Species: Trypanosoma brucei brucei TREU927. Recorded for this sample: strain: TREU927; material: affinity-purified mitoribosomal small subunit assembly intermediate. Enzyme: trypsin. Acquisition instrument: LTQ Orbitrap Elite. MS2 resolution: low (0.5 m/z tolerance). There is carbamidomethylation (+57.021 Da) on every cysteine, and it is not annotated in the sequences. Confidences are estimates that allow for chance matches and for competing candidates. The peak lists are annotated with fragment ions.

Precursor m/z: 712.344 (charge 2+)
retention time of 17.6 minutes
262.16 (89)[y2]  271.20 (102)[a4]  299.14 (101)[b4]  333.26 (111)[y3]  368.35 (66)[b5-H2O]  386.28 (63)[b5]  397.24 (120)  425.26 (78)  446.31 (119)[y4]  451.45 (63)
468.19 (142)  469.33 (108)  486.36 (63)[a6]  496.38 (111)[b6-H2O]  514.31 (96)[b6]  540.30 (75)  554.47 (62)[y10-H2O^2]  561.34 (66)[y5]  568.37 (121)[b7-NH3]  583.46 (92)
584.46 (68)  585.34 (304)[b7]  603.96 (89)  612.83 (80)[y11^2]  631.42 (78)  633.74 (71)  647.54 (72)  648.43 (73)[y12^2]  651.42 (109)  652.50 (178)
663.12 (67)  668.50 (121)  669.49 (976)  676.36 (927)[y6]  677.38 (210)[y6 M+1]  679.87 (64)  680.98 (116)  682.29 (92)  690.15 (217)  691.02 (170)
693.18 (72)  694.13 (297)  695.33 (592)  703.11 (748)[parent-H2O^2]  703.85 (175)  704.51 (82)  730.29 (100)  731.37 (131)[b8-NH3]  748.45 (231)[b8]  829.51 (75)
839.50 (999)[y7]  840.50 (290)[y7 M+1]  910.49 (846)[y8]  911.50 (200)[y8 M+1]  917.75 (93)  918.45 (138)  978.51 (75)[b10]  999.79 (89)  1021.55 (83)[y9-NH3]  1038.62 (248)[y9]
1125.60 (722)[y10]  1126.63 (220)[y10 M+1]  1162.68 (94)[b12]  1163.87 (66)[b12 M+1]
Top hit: AGAVSQAYN[Deamidated]DLASR [98%]
Intensity explained: 61%; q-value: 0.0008; Protein match: 60S ribosomal protein L18a (Tb10.70.3510, Q382C4); Species: Trypanosoma brucei; Neutral mass: 1422.673 Da; Residues whose order the peaks leave open: A1-G2, S13-R14